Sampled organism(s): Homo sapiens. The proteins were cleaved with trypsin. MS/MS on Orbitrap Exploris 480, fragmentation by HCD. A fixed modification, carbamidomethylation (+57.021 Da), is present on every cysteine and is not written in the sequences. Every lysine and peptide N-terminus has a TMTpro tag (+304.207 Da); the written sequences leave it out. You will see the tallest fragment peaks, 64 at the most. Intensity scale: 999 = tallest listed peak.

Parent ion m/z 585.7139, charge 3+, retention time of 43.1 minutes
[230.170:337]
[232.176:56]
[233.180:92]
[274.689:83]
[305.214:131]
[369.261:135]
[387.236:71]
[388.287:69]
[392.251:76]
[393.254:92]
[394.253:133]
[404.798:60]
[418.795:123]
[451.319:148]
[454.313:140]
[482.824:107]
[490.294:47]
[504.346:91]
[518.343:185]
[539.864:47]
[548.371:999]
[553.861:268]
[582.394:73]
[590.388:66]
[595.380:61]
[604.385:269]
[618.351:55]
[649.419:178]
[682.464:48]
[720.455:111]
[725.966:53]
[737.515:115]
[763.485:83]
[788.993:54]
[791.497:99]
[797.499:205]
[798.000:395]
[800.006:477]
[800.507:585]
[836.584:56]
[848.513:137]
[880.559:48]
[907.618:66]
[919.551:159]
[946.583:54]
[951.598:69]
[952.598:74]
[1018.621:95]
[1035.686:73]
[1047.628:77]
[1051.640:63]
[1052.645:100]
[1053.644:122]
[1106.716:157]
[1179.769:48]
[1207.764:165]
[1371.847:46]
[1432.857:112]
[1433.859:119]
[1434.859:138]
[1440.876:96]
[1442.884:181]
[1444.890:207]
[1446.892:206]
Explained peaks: y1 +K (451.319); y2 +P (548.371); y2^2 (274.689); y3 +T (649.419); y4 +A (720.455); y5 +A (791.497); y6 +G (848.513); y7 +A (919.551); y8 +V (1018.621); b1 +K (737.515); b1^2 (369.261); b2 +V (836.584); b2^2 (418.795); b3 +A (907.618); b3^2 (454.313); b4^2 +G (482.824); b5 +A (1035.686); b5^2 (518.343); b6 +A (1106.716); b6^2 (553.861); b7 +T (1207.764); b7^2 (604.385); b7-H2O^2 (595.380); a7 (1179.769); whole tag (305.214)
Rank 1: KVAGAATPK
How sure: 99%
Other candidates: none
PTMs: only the fixed ones
Elemental formula: C61[13C]21H142N14[15N]6O20
Monoisotopic mass: 1754.1236 Da
Matched intensity: 45%
Bonds covered: 8 of 8
Protein: Histone H1.3 (H1-3, P16402)
Position in protein: 141-149
Protein's organism: Homo sapiens
Residues the ladder does not order: none